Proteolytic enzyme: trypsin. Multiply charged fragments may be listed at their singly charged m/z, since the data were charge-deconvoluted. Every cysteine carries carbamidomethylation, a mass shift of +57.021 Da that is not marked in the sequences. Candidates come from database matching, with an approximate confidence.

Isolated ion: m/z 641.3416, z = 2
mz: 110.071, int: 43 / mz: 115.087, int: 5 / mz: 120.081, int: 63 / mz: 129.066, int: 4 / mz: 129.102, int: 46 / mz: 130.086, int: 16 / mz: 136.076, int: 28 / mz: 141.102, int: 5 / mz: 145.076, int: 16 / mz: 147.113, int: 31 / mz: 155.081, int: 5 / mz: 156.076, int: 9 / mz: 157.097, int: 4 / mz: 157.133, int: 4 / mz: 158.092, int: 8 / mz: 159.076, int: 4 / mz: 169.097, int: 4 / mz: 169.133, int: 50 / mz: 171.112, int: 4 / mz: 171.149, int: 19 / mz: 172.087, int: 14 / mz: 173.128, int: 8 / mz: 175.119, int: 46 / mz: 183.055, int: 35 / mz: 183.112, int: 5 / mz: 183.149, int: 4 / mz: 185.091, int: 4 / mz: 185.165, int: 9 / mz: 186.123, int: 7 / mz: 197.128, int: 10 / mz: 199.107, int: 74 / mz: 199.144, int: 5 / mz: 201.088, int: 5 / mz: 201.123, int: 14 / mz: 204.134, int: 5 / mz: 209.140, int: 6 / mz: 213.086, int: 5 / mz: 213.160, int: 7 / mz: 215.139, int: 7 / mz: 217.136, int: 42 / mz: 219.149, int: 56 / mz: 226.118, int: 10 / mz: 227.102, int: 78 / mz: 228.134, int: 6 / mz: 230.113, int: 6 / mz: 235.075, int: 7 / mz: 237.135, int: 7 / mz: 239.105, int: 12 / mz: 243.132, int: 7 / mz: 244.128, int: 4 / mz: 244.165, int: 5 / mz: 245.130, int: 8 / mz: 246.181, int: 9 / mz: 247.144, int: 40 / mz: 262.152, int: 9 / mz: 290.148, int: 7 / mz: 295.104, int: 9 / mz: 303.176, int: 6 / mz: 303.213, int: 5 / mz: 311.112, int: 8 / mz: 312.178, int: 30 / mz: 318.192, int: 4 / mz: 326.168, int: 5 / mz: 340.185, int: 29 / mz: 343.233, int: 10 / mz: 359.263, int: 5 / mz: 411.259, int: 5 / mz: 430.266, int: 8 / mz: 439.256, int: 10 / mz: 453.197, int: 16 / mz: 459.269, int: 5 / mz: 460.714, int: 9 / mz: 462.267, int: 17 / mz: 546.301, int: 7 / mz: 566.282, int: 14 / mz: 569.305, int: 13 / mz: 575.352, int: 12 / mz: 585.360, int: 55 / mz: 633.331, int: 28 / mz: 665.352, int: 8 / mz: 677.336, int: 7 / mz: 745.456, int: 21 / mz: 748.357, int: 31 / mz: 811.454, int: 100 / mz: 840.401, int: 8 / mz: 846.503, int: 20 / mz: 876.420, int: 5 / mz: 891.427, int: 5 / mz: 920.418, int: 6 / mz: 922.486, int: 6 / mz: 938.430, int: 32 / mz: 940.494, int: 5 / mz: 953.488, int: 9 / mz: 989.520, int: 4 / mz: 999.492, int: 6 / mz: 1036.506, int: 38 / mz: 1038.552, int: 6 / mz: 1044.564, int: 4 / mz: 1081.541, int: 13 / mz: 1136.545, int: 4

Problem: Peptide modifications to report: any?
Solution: Modifications to report: none.

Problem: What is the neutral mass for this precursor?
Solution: It is 1280.669 Da, since (m/z − 1.00728) × 2 gives that value.

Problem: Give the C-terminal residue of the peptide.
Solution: Lysine, i.e. K.

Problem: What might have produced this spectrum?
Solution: IMPEPEPEIVK - confident

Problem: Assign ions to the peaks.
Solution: 129.102 -> y1-H2O+, 130.086 -> y1-NH3+, 147.113 -> y1+, 217.136 -> a2+, 245.130 -> b2+, 246.181 -> y2+, 359.263 -> y3+, 585.360 -> y5+, 811.454 -> y7+, 922.486 -> y8-H2O+, 940.494 -> y8+, 1036.506 -> b9+

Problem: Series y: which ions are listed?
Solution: y1, y2, y3, y5, y7 and y8.

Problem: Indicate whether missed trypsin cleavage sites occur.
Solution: Missed cleavages: none.

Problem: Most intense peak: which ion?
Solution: Identity of m/z 811.454: y7+ - the last 7 residues (PEPEIVK), charge 1+.

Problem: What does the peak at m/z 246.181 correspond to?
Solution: That's y2+ at m/z 246.181, in other words the last 2 residues (VK), charge 1+.